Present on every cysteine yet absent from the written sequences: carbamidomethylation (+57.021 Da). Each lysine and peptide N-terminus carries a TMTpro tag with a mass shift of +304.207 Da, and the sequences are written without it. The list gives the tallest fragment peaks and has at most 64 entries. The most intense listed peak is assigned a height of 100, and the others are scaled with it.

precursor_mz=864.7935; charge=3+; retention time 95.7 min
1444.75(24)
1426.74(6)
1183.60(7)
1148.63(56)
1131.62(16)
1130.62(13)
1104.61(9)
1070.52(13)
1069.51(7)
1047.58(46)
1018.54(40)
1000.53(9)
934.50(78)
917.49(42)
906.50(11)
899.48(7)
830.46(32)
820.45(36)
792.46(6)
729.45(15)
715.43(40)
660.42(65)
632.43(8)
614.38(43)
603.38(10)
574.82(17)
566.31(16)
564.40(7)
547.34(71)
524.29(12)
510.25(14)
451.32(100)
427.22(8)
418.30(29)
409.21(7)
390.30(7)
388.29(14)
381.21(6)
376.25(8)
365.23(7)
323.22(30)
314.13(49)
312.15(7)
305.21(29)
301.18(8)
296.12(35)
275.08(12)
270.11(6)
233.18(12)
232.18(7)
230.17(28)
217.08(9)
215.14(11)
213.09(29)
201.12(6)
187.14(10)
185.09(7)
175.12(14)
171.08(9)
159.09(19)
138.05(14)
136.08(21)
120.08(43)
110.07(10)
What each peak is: 451.32: y1 +K; 614.38: y2 +Y; 715.43: y3 +T; 830.46: y4 +D; 917.49: y5 +S; 1018.54: y6 +T; 1131.62: y7 +L; 1444.75: y10 +PDT; 418.30: b1 +L; 547.34: b2 +E; 660.42: b3 +I; 820.45: b4 +C; 934.50: b5 +N; 1047.58: b6 +L; 1148.63: b7 +T; 899.48: y5-H2O; 1000.53: y6-H2O; 1426.74: y10-H2O; 1130.62: b7-H2O; 390.30: a1; 632.43: a3; 792.46: a4; 906.50: a5; 185.09: internal-PD-CO; 187.14: internal-LT-CO; 213.09: internal-PD; 215.14: internal-LT; 217.08: internal-DT; 275.08: internal-CN; 296.12: internal-TPD-H2O; 314.13: internal-TPD; 427.22: internal-LTPD; 136.08: immonium Y; 305.21: tag ion
Top hit: LEICNLTPDTLTSDTYK - 0.99
PTMs: only the fixed ones | Chemical formula: C101[13C]14H188N22[15N]4O38S | Calculated mass: 2591.3650 Da | Precursor mass error: -2.4 ppm | Bond coverage: 14 of 16 | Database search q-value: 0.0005 | From protein: Calpain-2 catalytic subunit (CAPN2, P17655) | Measured neutral mass: 2591.359 Da

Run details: The sample is from Homo sapiens. Cleaved with trypsin. Tandem mass spectra were obtained on Orbitrap Exploris 480 by means of HCD fragmentation.